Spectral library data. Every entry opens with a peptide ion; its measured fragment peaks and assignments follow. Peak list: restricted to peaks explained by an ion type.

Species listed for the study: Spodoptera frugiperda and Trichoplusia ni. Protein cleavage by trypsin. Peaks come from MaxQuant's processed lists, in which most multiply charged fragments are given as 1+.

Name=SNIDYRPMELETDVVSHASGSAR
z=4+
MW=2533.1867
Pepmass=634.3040
Ion m/z, I(rel), ion
174.088, 484, a2
175.120, 380, y1
185.056, 962, b2-NH3
202.083, 4814, b2
225.098, 317, int SH
243.134, 376, int EL
298.140, 302, b3-NH3
316.151, 333, int TDV
390.210, 470, y4
413.167, 384, b4-NH3
477.242, 2097, y5
548.280, 3879, y6
685.338, 4170, y7
732.330, 409, b6-NH3
772.371, 2148, y8
871.438, 4691, y9
893.424, 583, y17++
960.427, 452, b8-NH3
970.507, 2208, y10
1085.534, 1698, y11
1089.473, 1860, b9-NH3
1106.492, 551, b9
1186.581, 3231, y12
1202.547, 540, b10-NH3
1297.621, 885, y13-H2O
1315.622, 1524, y13
1428.713, 665, y14
1539.734, 361, y15-H2O
2086.993, 1404, y19-H2O
2105.011, 9862, y19
2202.026, 1213, b20
2220.037, 10000, y20
2333.121, 7494, y21
2343.076, 481, b22-NH3
END
Estimated confidence: very strong

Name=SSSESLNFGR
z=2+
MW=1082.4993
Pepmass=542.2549
Ion m/z, I(rel), ion
147.077, 1425, a2
175.071, 958, b2
217.081, 741, int SE
232.141, 770, y2
244.092, 1182, b3-H2O
379.208, 797, y3
493.249, 4392, y4
606.335, 2664, y5
693.367, 10000, y6
822.407, 3232, y7
909.441, 6753, y8
END
Estimated confidence: very strong

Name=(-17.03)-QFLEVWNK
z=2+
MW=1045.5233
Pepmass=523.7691
Ion m/z, I(rel), ion
120.081, 5176, immonium F
129.102, 2654, y1-H2O
147.113, 2333, y1
159.092, 1210, immonium W
231.113, 2956, a2
261.156, 5932, y2
344.197, 925, a3
372.190, 4227, b3
447.234, 7623, y3
501.235, 2556, b4
546.306, 10000, y4
657.334, 2262, y5-H2O
675.349, 8413, y5
END
Estimated confidence: very strong